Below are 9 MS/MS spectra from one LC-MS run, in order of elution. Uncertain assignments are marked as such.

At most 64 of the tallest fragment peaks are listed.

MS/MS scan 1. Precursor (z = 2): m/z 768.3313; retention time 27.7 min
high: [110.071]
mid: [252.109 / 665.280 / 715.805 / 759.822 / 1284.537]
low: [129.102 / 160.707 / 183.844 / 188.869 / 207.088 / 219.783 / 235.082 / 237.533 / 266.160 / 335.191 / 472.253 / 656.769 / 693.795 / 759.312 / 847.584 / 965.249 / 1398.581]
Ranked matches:
1. HNSYTC(+57.02)EATHKTS 0.99
Intensity explained: 79%
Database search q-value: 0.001
Cleavage: one end was not made by the enzyme
Ion assignments:
Imm-H 110.071
b2-NH3 235.082
b2 252.109
internal HK 266.160
y3 335.191
y4 472.253
b11-NH3²⁺ 656.769
b11²⁺ 665.280
b12²⁺ 715.805
precursor-H2O²⁺ 759.312
precursor-NH3²⁺ 759.822
y11 1284.537
y12 1398.581

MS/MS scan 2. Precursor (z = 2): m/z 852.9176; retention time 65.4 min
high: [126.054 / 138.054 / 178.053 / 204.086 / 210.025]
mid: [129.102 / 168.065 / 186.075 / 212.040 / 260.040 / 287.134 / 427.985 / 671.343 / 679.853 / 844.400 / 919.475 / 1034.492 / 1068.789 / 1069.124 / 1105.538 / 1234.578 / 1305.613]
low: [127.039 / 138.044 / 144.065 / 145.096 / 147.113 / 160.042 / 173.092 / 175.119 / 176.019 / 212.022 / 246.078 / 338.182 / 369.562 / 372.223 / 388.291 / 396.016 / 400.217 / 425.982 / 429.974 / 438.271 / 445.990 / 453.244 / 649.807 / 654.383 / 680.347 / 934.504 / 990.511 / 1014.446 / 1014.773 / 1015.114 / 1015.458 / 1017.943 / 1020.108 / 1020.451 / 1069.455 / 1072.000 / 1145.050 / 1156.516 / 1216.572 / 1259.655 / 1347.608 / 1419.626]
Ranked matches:
1. TANLAEAN(+0.98)ASEEDKIK 0.99
Intensity explained: 25%
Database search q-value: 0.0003
Ion assignments:
y1-H2O 129.102
a2 145.096
y1 147.113
b2 173.092
b3 287.134
a4 372.223
y3 388.291
b4 400.217
b5-H2O 453.244
precursor-NH3²⁺ 844.400
y8 919.475
y9 1034.492
y10 1105.538
y11-H2O 1216.572
y11 1234.578
y12 1305.613

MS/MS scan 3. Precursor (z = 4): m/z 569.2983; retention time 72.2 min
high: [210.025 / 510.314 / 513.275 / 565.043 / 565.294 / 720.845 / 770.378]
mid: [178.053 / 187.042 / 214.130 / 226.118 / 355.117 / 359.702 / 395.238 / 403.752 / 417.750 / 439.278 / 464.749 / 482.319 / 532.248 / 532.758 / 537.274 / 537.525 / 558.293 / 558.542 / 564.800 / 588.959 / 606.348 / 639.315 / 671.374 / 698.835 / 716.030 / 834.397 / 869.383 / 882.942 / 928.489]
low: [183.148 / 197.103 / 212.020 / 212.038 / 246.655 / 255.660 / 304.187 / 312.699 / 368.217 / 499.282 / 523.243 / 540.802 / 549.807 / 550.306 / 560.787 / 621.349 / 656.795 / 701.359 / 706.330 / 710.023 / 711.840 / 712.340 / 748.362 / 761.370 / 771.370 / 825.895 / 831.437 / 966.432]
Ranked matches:
1. GRPKAPQVYTIPPPKEQMAK with a calcium ion in place of two protons (+37.947 Da) (unlocalised) 0.90
Ion assignments:
b2-NH3 197.103
b2 214.130
internal PQ 226.118
b5-H2O²⁺ 246.655
b5²⁺ 255.660
b6²⁺ 304.187
b7-NH3²⁺ 359.702
b7²⁺ 368.217
b8²⁺ 417.750
b4 439.278
a5 482.319
b9²⁺ 499.282
b5 510.314
y9-H2O²⁺ 523.243
y9²⁺ 532.248
b10-H2O²⁺ 540.802
b10²⁺ 549.807
b10²⁺ M+1 550.306
precursor-H2O⁴⁺ 564.800
precursor-NH3⁴⁺ 565.043
precursor-NH3⁴⁺ M+1 565.294
y15³⁺ 588.959
b11²⁺ 606.348
y11²⁺ 639.315
b19³⁺ 710.023
y12-H2O²⁺ 711.840
y12-NH3²⁺ 712.340
y12²⁺ 720.845
y13-H2O²⁺ 761.370
y13²⁺ 770.378
y14-NH3²⁺ 825.895
y7 869.383
y15²⁺ 882.942
y8 966.432

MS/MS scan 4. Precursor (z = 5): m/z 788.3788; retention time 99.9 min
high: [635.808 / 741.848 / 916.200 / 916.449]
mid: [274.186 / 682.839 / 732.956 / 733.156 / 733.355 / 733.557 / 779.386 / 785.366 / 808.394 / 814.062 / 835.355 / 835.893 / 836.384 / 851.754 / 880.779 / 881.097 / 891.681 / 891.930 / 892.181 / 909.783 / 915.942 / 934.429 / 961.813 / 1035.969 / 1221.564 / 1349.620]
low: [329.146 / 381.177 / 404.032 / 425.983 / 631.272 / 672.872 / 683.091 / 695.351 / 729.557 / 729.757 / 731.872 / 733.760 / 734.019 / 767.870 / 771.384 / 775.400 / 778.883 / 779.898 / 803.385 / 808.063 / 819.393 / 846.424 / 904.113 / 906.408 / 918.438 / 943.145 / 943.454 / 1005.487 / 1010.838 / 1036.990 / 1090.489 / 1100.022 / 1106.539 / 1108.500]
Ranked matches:
1. SSTPPGESYFGVSSLQLKGQSQTSPDHRSDTSSPEVR selected as M+2 0.85
2. SSTPPGESYFGVSSLQ(+0.98)LKGQSQTSPDHRSDTSSPEVR selected as M+1 0.05
Intensity explained: 42%
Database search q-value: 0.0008
Ion assignments for the leading candidate:
y2 274.186
internal PPGE 381.177
internal PPGESY 631.272
y11²⁺ 635.808
y34⁵⁺ 732.956
y34⁵⁺ M+1 733.156
y34⁵⁺ M+2 733.355
y34⁵⁺ M+3 733.557
y13²⁺ 741.848
y21³⁺ 771.384
y7 775.400
y14²⁺ 785.366
y22³⁺ 814.062
y15²⁺ 835.893
y23³⁺ 851.754
y24³⁺ 880.779
y25³⁺ 909.783
y17-H2O²⁺ 934.429
y27³⁺ 961.813
y28³⁺ 1010.838
y19²⁺ 1035.969
y20²⁺ 1100.022
b35³⁺ 1221.564

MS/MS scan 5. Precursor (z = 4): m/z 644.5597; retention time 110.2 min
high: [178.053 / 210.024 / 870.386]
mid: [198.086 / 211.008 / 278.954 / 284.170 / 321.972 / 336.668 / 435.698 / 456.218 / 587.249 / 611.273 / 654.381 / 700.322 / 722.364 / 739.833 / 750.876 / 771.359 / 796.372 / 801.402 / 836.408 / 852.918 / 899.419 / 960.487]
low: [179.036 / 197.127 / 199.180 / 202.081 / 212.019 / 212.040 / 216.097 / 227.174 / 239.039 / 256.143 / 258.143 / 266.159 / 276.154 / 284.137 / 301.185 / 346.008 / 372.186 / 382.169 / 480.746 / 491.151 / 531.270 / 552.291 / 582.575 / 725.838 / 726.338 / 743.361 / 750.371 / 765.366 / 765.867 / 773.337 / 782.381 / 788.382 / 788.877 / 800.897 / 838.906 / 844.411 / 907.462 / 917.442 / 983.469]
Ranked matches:
1. DDERALAQEQGQHLIPWMGDHK selected as M+1 0.90
Intensity explained: 34%
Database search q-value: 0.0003
Ion assignments:
y2-H2O 266.159
y2 284.170
y3-NH3 382.169
y7²⁺ 435.698
y4 456.218
b6 700.322
b13²⁺ 739.833
a7 743.361
y13-NH3²⁺ 765.366
y13-NH3²⁺ M+1 765.867
b7 771.359
y6 773.337
b14²⁺ 796.372
b15-NH3²⁺ 844.411
b15²⁺ 852.918
y7 870.386
b8 899.419
y8 983.469

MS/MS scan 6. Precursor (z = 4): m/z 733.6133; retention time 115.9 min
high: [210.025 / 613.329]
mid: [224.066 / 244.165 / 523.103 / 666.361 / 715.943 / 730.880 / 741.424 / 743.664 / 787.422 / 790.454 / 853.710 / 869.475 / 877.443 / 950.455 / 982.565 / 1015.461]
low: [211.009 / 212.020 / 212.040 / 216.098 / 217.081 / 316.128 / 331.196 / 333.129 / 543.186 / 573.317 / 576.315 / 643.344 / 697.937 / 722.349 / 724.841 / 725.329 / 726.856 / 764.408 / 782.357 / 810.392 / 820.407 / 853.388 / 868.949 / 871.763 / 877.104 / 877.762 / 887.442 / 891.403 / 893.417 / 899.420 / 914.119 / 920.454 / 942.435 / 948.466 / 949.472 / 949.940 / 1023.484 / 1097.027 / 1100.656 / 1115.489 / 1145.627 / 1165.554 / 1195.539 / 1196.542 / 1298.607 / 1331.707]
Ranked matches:
1. SSQSIVHSN(-17.03)GNTYLEWYLQKPGQSPK 0.35
2. SSQSIVHSNGN(-17.03)TYLEWYLQKPGQSPK 0.35
3. something unlisted 0.30
Ion assignments for the leading candidate:
y2 244.165
y3 331.196
y10²⁺ 573.317
y6 613.329
y11²⁺ 666.361
b7-NH3 722.349
y12²⁺ 730.880
y7 741.424
y13²⁺ 787.422
y21³⁺ 810.392
y14²⁺ 868.949
y8 869.475
y23³⁺ 877.104
y23³⁺ M+1 877.443
y9 982.565
y19²⁺ 1097.027
y10 1145.627
y20²⁺ 1165.554
b12 1195.539
b12 M+1 1196.542
y11 1331.707

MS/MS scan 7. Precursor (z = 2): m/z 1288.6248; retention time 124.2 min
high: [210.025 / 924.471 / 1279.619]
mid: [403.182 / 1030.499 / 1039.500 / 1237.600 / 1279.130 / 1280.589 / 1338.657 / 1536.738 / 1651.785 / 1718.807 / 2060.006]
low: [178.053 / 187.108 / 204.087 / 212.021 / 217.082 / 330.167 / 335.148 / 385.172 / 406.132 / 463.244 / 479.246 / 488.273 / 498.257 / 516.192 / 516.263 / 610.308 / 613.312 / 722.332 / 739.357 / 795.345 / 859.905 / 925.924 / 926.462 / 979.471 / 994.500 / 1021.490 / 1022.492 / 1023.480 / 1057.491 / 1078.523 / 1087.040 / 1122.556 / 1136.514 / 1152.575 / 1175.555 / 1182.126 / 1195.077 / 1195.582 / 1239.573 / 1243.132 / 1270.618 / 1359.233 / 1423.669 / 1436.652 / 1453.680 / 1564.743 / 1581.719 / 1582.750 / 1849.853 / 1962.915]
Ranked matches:
1. SVSELPIMHQDWLN(+0.98)GKEFKC(+57.02)R selected as M+1 0.90
Intensity explained: 79%
Ion assignments:
b2 187.108
internal SE 217.082
internal SEL 330.167
y2 335.148
b4-H2O 385.172
b4 403.182
y3 463.244
internal PIMH 479.246
a5 488.273
b5-H2O 498.257
b5 516.263
y4 610.308
b6 613.312
y5-NH3 722.332
y5 739.357
y13²⁺ 859.905
y7 924.471
b9 994.500
y8-H2O 1021.490
y8-NH3 1022.492
y16²⁺ 1030.499
y8 1039.500
y17-NH3²⁺ 1078.523
y17²⁺ 1087.040
b10 1122.556
y9 1152.575
y19²⁺ 1195.077
y19²⁺ M+1 1195.582
b11 1237.600
precursor-H2O²⁺ 1279.130
precursor-NH3²⁺ 1279.619
y10 1338.657
b12 1423.669
y11-NH3 1436.652
y11 1453.680
b13 1536.738
y12-NH3 1564.743
y12 1581.719
b14 1651.785
y13 1718.807
y14 1849.853
y15 1962.915
y16 2060.006

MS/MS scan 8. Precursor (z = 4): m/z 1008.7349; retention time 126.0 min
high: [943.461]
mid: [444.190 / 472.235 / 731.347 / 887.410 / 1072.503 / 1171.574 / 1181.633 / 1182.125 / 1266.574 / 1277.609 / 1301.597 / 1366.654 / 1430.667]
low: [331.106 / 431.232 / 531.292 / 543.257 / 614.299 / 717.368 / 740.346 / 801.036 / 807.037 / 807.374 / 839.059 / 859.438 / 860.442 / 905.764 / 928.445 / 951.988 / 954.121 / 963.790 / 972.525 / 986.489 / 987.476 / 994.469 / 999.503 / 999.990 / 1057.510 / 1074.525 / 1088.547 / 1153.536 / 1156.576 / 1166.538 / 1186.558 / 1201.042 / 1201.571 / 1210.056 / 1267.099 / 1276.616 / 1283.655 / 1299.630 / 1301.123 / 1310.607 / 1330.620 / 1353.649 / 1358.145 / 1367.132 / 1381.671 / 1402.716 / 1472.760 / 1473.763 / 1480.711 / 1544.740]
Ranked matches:
1. LSPSTSGPHSHDYLPQEREGEGGLSLQVEPEWRNEL selected as M+1 0.90
Intensity explained: 52%
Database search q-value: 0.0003
Ion assignments:
y7²⁺ 472.235
y4 531.292
y5 717.368
b14-H2O²⁺ 731.347
b14²⁺ 740.346
b23³⁺ 807.037
b23³⁺ M+1 807.374
y16²⁺ 928.445
y7 943.461
b27³⁺ 954.121
y8 1072.503
y30³⁺ 1153.536
y9 1171.574
b23-H2O²⁺ 1201.042
b23²⁺ 1210.056
b24²⁺ 1266.574
y22²⁺ 1276.616
y34³⁺ 1277.609
y10 1299.630
b25-H2O²⁺ 1301.123
b25-NH3²⁺ 1301.597
b26-NH3²⁺ 1358.145
b26²⁺ 1366.654
b27²⁺ 1430.667
b29²⁺ 1544.740

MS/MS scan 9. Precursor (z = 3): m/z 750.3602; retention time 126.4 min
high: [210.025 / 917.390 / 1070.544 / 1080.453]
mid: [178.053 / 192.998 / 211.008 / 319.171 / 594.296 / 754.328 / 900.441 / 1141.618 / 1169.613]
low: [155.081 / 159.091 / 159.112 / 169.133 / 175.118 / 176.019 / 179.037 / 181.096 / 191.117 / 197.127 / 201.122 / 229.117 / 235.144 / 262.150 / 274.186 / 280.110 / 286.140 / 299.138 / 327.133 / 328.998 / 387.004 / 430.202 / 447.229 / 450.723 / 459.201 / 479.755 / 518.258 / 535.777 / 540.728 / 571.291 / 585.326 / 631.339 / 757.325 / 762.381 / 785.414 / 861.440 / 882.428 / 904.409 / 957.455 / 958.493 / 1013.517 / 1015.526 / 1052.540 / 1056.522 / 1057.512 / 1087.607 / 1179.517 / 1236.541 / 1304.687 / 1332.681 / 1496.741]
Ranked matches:
1. AWHQAYFGEGSGPVMLDEVR 0.90
Intensity explained: 9%
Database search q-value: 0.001
Ion assignments:
Imm-W 159.091
y1 175.118
y2 274.186
y8²⁺ 479.755
y4 518.258
y11-H2O²⁺ 571.291
y5 631.339
y6 762.381
y7 861.440
b7 904.409
y8 958.493
y9 1015.526

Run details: Species listed for the study: Homo sapiens and Mus musculus. The peptides come from proteins digested with trypsin. Measurements were performed with Q Exactive as the instrument.